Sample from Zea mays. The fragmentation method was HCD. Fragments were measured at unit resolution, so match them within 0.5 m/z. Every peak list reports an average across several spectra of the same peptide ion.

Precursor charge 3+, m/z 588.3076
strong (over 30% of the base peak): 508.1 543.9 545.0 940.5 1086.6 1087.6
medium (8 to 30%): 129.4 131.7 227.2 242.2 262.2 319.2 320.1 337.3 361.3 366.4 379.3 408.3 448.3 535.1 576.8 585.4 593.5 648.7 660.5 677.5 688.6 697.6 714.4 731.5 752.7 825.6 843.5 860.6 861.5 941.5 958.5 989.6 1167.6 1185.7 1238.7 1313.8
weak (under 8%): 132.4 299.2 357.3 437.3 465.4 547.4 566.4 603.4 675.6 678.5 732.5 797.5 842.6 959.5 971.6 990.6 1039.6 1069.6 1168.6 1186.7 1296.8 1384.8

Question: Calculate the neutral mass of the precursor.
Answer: Neutral mass: 1761.901 Da; formula: (m/z − 1.00728) × 3.

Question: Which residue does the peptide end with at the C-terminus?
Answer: It is lysine (K).

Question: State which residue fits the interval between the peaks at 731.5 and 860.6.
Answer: Spacing 129.1 -> glutamate (E), residue mass 129.0.

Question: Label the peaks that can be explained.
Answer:
  262.2 y2 +DK
  131.7 y2^2
  660.5 y5 +REL
  731.5 y6 +A
  366.4 y6^2
  860.6 y7 +E
  989.6 y8 +E
  1086.6 y9 +P
  543.9 y9^2
  1185.7 y10 +V
  593.5 y10^2
  1313.8 y11 +Q
  1384.8 y12 +A
  825.6 y14^2 +QH
  242.2 b2 +LQ
  379.3 b3 +H
  677.5 b6 +AQV
  714.4 y6-NH3
  842.6 y7-H2O
  843.5 y7-NH3
  971.6 y8-H2O
  1069.6 y9-NH3
  1167.6 y10-H2O
  1296.8 y11-NH3
  752.7 y13-H2O^2
  361.3 b3-H2O
  508.1 y13^3 or b9-H2O^2
  678.5 b6 iso1
  732.5 y6 iso1
  861.5 y7 iso1
  990.6 y8 iso1
  1087.6 y9 iso1
  1168.6 y10-H2O iso1
  1186.7 y10 iso1

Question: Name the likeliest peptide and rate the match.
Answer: LQHAQVPEEARELDK
Probability: 99%